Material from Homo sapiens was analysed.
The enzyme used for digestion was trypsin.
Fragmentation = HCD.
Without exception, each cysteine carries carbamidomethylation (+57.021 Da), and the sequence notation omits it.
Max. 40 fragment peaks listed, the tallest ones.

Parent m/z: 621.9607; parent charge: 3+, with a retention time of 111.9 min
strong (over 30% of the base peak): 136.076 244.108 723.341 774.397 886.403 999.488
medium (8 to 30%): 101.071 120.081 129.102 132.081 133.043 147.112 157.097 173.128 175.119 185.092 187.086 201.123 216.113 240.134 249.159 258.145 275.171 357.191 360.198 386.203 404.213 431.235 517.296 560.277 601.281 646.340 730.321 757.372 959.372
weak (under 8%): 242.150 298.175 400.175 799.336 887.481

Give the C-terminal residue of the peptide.
K (lysine).

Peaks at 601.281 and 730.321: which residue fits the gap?
The gap comes to 129.040. The residue that fits is glutamate (E), residue mass 129.043.

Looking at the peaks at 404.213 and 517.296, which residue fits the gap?
The spacing comes out at 113.083. That corresponds to leucine or isoleucine (L/I), residue mass 113.084.

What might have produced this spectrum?
SPISTDECSIQELEQK
Chance of being right: 99%
Next best: none found

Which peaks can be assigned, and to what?
Imm-Q = 101.071, y1-H2O = 129.102, Imm-C(cam) = 133.043, y1 = 147.112, a2 = 157.097, b2 = 185.092, y2-NH3 = 258.145, y2 = 275.171, b3 = 298.175, y3-H2O = 386.203, y3 = 404.213, y4 = 517.296, b6 = 601.281, y5 = 646.340, b7 = 730.321, y6-NH3 = 757.372, y6 = 774.397, y7 = 887.481, b9-H2O = 959.372
Probably co-isolated: GWLYYEAGQR [z=2] - y1 = 175.119, b2 = 244.108, b3 = 357.191, y3 = 360.198, y4 = 431.235, y5 = 560.277, y6 = 723.341, y7 = 886.403, y8 = 999.488